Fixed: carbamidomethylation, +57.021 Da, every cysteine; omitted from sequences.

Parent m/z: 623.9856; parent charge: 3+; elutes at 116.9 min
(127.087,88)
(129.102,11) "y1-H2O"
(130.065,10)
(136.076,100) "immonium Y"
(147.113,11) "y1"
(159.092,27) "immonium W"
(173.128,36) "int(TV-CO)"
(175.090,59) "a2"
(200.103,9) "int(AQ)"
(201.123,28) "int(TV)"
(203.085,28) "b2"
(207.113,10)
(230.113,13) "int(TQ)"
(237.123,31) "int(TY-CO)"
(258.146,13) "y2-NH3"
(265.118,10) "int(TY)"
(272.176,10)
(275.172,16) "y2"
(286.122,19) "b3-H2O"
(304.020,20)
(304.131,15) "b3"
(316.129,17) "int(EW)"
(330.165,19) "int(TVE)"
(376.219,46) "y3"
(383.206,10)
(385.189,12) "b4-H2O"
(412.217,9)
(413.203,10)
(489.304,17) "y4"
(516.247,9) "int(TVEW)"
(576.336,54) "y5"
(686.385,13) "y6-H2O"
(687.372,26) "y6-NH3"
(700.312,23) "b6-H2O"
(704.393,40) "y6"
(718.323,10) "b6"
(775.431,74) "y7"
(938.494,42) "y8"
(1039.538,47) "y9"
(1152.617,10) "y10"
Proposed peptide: AMTVEWITYAQSLTQK
Confidence: confident, 99%
Formula: C84H132N20O26S | Theoretical neutral mass: 1868.9342 Da | Precursor mass error: +0.4 ppm | Share of listed intensity explained: 84% | Protein match: 5-methyltetrahydropteroyltriglutamate--homocysteine S-methyltransferase (metE, A0AAI8QHW5) | Organism: Helicobacter cinaedi | Precursor neutral mass: 1868.935 Da | Order taken from the database: A1-M2, V4-W6

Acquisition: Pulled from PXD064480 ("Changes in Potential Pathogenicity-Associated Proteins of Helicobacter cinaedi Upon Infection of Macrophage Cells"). The analysed material came from Helicobacter cinaedi CCUG 18818 = ATCC BAA-847. Experimental condition: strain: ATCC BAA-847. The digest was prepared with trypsin. The instrument used was Q Exactive HF.